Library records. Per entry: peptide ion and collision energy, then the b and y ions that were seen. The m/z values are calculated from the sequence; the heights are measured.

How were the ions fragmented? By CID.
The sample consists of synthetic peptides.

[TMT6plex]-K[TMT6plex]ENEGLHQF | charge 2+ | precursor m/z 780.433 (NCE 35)
294.145 2 y2
431.204 13 y3
480.282 5 b4^2
487.222 5 y8^2
508.792 9 b5^2
544.288 5 y4
565.335 21 b6^2
587.428 6 b1
601.309 10 y5
633.864 100 b7^2
697.893 84 b8^2
716.471 16 b2
730.352 5 y6
830.514 7 b3
844.395 4 y7
959.556 19 b4
973.437 2 y8
1016.578 6 b5
1129.662 36 b6
1266.721 8 b7

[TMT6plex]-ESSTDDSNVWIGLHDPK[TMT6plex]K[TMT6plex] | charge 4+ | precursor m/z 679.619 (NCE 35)
315.876 1 y4^3
359.213 3 b1
361.562 6 y5^3
367.270 1 y2^2
376.276 13 y1
399.257 1 y6^3
415.797 100 y3^2
418.264 9 y7^3
446.245 2 b2
455.959 15 y8^3
473.310 18 y4^2
517.985 31 y9^3
533.277 9 b3
541.840 41 y5^2
551.008 6 y10^3
589.022 6 y11^3
598.382 12 y6^2
618.033 9 y12^3
626.893 83 y7^2
634.325 9 b4
656.375 9 y13^3
683.435 4 y8^2
694.718 1 y14^3
728.400 3 y15^3
733.534 3 y2
749.352 8 b5
757.411 3 y16^3
776.474 80 y9^2
780.734 2 b17^3
786.422 4 y17^3
826.008 9 y10^2
830.586 17 y3
864.378 12 b6
883.030 4 y11^2
885.928 4 b14^2
926.546 2 y12^2
943.442 28 b15^2
945.613 3 y4
951.410 5 b7
984.059 2 y13^2
1065.453 19 b8
1164.522 28 b9
1350.601 5 b10
1463.685 2 b11
1633.791 1 b13

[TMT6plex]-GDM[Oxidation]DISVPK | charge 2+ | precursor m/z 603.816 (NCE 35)
244.166 63 y2
402.219 10 b2
430.266 3 y4
543.350 33 y5
664.281 40 b4
777.365 10 b5
805.412 7 y7
864.397 13 b6
963.465 100 b7

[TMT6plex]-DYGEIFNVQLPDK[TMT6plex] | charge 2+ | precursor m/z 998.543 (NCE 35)
345.197 8 b1
376.276 55 y1
491.303 2 y2
508.260 5 b2
565.282 4 b3
588.355 100 y3
694.325 33 b4
701.440 32 y4
807.409 32 b5
826.448 2 y12^2
829.498 30 y5
928.567 15 y6
954.477 27 b6
1042.609 18 y7
1068.520 31 b7
1167.588 33 b8
1189.678 22 y8
1295.647 45 b9
1302.762 11 y9
1408.731 56 b10
1431.804 2 y10
1488.826 6 y11
1620.811 21 b12
1651.889 6 y12

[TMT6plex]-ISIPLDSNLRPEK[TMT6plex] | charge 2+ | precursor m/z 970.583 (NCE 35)
343.254 10 b1
376.276 67 y1
430.286 38 b2
505.318 2 y2
536.819 19 y7^2
543.370 37 b3
594.333 2 y8^2
602.371 15 y3
640.423 4 b4
650.875 2 y9^2
669.901 4 b10^2
699.401 21 y10^2
718.427 2 b11^2
753.507 8 b5
755.943 10 y11^2
758.472 6 y4
782.948 33 b12^2
799.459 13 y12^2
868.534 71 b6
871.556 19 y5
955.566 13 b7
1069.609 6 b8
1072.631 90 y7
1182.693 4 b9
1187.658 6 y8
1338.794 15 b10
1397.795 100 y10
1510.879 10 y11
1564.890 10 b12
1597.911 23 y12

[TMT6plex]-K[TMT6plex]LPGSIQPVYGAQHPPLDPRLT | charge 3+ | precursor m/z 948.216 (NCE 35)
486.303 25 y4
587.428 1 b1
591.884 3 b7^2
689.945 2 b9^2
700.512 2 b2
771.476 2 b10^2
835.506 1 b12^2
894.973 1 y16^2
899.535 5 b13^2
908.520 8 y8
968.064 9 b14^2
1054.703 2 b6
1179.173 100 b18^2
1182.761 3 b7

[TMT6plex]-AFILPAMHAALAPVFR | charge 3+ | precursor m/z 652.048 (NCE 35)
301.207 2 b1
322.187 1 y2
387.237 1 y7^2
448.276 3 b2
491.285 21 y9^2
518.309 35 y4
555.820 95 b8^2
556.805 13 y10^2
561.360 14 b3
589.346 42 y5
591.339 78 b9^2
592.324 50 y11^2
626.857 56 b10^2
640.850 8 y12^2
674.444 41 b4
683.399 41 b11^2
697.392 2 y13^2
702.430 49 y6
718.918 28 b12^2
771.497 1 b5
773.467 100 y7
816.979 3 b14^2
827.469 3 y15^2
842.534 34 b6
844.504 84 y8
890.513 2 b15^2
973.574 69 b7
981.563 15 y9
1112.603 2 y10
1183.641 1 y11
1280.693 2 y12

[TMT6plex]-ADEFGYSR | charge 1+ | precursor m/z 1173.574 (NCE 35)
416.234 12 b2
482.236 2 y4
545.277 7 b3
629.304 31 y5
692.345 7 b4
749.367 11 b5
758.347 100 y6
873.374 6 y7
912.430 20 b6
999.462 26 b7

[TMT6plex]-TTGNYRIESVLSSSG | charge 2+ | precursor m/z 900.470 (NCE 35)
331.218 7 b1
432.266 7 b2
450.219 7 y5
489.287 3 b3
582.814 53 b8^2
603.330 17 b4
626.330 27 b9^2
675.864 63 b10^2
732.406 100 b11^2
766.393 30 b5
775.922 77 b12^2
819.438 57 b13^2
862.954 53 b14^2
878.447 27 y9
922.494 7 b6
1034.548 7 y10
1035.578 7 b7
1164.621 13 b8
1197.611 7 y11
1251.653 3 b9
1311.654 3 y12
1350.721 13 b10
1368.675 10 y13
1463.806 10 b11
1469.723 13 y14

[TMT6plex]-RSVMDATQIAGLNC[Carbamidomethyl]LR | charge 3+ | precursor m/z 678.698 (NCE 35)
237.155 1 b2^2
286.690 2 b3^2
288.203 2 y2
338.184 2 y5^2
352.210 2 b4^2
386.271 1 b1
402.213 3 y7^2
409.723 86 b5^2
445.242 6 b6^2
448.234 5 y3
458.755 4 y8^2
473.303 8 b2
495.766 10 b7^2
522.785 5 y9^2
559.795 100 b8^2
562.277 19 y4
572.372 5 b3
573.308 5 y10^2
608.827 3 y11^2
616.337 72 b9^2
651.856 78 b10^2
666.340 9 y12^2
703.412 3 b4
731.861 3 y13^2
732.382 66 y6
736.908 12 b12^2
781.395 3 y14^2
793.930 4 b13^2
803.419 83 y7
818.439 10 b5
824.911 1 y15^2
873.945 4 b14^2
889.476 6 b6
916.503 27 y8
930.487 10 b15^2
990.524 7 b7
1044.562 6 y9
1118.583 11 b8
1145.609 2 y10
1216.647 15 y11
1231.667 2 b9